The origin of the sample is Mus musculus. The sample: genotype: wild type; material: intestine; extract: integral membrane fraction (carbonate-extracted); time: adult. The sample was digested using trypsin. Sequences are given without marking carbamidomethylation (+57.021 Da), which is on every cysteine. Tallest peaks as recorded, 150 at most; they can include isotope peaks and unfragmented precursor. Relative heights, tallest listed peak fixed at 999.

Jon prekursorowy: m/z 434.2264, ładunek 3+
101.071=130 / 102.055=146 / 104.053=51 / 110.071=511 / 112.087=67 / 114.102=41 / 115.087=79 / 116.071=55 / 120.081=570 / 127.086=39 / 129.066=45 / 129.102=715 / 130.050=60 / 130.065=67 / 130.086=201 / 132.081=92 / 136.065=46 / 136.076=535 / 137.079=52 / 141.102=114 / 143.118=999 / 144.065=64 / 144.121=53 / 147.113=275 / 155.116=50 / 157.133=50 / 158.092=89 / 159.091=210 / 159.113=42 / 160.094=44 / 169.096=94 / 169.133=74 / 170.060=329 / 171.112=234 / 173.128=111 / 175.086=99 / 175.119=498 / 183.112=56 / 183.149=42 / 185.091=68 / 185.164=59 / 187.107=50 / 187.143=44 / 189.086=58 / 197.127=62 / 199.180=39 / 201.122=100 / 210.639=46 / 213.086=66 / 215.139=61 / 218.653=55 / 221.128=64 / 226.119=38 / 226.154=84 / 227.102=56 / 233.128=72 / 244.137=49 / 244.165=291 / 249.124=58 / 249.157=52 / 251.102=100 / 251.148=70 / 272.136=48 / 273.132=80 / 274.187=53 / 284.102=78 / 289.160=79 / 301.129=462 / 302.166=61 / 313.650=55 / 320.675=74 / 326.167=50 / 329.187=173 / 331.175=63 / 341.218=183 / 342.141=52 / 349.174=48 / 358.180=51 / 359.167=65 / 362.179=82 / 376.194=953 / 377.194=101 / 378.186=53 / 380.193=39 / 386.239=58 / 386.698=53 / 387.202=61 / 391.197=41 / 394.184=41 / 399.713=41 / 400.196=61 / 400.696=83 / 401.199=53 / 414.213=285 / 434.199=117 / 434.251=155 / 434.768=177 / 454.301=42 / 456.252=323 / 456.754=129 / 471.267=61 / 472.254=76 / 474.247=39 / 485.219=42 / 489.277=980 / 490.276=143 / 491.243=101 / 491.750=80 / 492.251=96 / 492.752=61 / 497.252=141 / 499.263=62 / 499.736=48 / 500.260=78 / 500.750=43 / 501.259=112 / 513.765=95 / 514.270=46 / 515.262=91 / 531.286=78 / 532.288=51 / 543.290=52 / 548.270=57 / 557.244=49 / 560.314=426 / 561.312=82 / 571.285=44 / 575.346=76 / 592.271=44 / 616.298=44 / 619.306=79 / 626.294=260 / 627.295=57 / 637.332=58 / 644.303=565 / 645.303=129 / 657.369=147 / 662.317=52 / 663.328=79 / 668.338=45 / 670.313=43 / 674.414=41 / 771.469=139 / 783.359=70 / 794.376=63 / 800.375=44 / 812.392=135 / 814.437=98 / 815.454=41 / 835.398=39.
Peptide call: YHLTEPALSNR, 99%
Molecular formula: C57H89N17O18 | Calculated monoisotopic mass: 1299.6571 Da | Precursor error: +0.2 ppm | Share of listed intensity explained: 44% | Protein's organism: Mus musculus | Residues whose order the peaks leave open: Y1-H2
Assignments: 102.055 [imm. E] | 110.071 [imm. H] | 112.087 [imm. R-NH3] | 136.076 [imm. Y] | 137.079 [imm. Y isotope] | 141.102 [PA-CO internal] | 158.092 [y1-NH3] | 169.096 [PA internal] | 173.128 [LS-CO internal] | 175.119 [y1] | 183.112 [LS-H2O internal] | 187.143 [LT-CO internal] | 197.127 [LT-H2O internal] | 201.122 [LS internal] | 215.139 [LT internal] | 227.102 [EP internal] | 251.148 [HL internal] | 272.136 [y2-NH3] | 273.132 [a2] | 289.160 [y2] | 301.129 [b2] | 313.650 [b5-H2O++] | 320.675 [y6-NH3++] | 329.187 [y6++] | 358.180 [y3-H2O] | 359.167 [y3-NH3] | 362.179 [b6-H2O++] | 376.194 [y3] | 377.194 [y3 isotope] | 414.213 [b3] | 471.267 [y4-H2O] | 472.254 [y4-NH3] | 489.277 [y4] | 497.252 [b4-H2O] | 515.262 [b4] | 543.290 [y5-NH3] | 560.314 [y5] | 626.294 [b5-H2O] | 627.295 [b5-H2O isotope] | 644.303 [b5] | 645.303 [b5 isotope] | 657.369 [y6] | 794.376 [b7-H2O] | 812.392 [b7]